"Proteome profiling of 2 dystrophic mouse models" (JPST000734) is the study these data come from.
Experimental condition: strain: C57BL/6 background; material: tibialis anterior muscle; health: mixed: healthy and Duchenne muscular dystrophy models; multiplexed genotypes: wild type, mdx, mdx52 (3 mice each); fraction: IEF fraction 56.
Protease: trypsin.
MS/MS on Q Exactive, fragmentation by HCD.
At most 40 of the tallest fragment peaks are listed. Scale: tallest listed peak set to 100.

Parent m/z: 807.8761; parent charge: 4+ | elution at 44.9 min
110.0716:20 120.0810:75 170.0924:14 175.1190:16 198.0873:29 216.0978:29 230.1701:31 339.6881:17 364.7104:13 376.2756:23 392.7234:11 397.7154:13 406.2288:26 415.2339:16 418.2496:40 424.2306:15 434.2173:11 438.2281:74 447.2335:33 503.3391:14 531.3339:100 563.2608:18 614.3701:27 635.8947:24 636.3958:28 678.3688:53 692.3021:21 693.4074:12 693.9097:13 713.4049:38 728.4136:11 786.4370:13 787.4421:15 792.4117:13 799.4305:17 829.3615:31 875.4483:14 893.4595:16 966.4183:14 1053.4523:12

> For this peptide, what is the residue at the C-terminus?
Arginine, written R.

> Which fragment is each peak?
| m/z | ion |
|---|---|
| 110.0716 | imm. H |
| 120.0810 | imm. F |
| 175.1190 | y1 |
| 198.0873 | internal NT-H2O |
| 216.0978 | internal NT |
| 230.1701 | whole tag |
| 418.2496 | b2 |
| 434.2173 | y3 |
| 503.3391 | a3 |
| 531.3339 | b3 |
| 563.2608 | y4 |
| 614.3701 | b4-CH4SO |
| 678.3688 | b4 |
| 692.3021 | y5 |
| 728.4136 | b5-CH4SO |
| 792.4117 | b5 |
| 829.3615 | y6 |
| 875.4483 | b6-H2O |
| 893.4595 | b6 |
| 966.4183 | y7 |
| 1053.4523 | y8 |

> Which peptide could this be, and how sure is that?
1) (tmt)-STLM(ox)NTLFNTTFETEEASHHEEC(cam)VR (99%)

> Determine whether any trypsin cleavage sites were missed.
None were missed.

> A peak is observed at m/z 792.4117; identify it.
The ion observed at m/z 792.4117 is b5. It represents the first 5 residues (STLMN), charge 1+.

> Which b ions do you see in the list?
b2, b3, b4, b5 and b6.

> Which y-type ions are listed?
y1, y3, y4, y5, y6, y7 and y8.